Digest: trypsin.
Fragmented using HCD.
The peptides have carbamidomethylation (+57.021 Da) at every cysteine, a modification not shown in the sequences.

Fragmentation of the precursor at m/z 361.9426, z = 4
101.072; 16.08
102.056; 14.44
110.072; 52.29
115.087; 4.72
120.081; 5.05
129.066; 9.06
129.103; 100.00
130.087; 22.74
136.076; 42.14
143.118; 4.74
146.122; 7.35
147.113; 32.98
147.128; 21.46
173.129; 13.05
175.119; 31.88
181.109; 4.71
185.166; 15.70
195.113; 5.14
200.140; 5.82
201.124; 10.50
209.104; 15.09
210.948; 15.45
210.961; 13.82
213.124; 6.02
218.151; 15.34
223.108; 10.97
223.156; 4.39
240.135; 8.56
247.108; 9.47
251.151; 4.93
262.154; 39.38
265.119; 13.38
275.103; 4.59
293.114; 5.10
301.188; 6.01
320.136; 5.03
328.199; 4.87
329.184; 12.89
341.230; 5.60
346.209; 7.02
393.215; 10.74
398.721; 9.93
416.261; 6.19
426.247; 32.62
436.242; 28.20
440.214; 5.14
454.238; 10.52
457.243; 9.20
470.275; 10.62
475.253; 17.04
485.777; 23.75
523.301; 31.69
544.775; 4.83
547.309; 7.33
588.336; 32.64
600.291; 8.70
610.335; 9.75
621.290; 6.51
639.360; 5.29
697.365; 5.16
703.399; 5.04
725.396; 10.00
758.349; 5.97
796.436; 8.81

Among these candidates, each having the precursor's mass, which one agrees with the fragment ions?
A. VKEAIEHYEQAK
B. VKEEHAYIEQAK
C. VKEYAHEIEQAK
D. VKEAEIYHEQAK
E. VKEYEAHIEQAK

(E)
A count of matched b and y ions gives 5 for A, 6 for B, 6 for C, 5 for D and 9 for E.

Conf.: confident, 99%
What each peak is: 147.11 [y1 +K], 218.15 [y2 +A], 346.21 [y3 +Q], 475.25 [y4 +E], 588.34 [y5 +I], 725.40 [y6 +H], 796.44 [y7 +A], 398.72 [y7 2+], 544.78 [y9 2+ +YE], 129.10 [y1-H2O], 130.09 [y1-NH3], 200.14 [y2-H2O], 201.12 [y2-NH3], 328.20 [y3-H2O], 329.18 [y3-NH3], 457.24 [y4-H2O], 454.24 [y8-H2O 2+], 600.29 [y10-H2O 2+], 101.07 [imm. Q], 102.06 [imm. E], 110.07 [imm. H], 136.08 [imm. Y]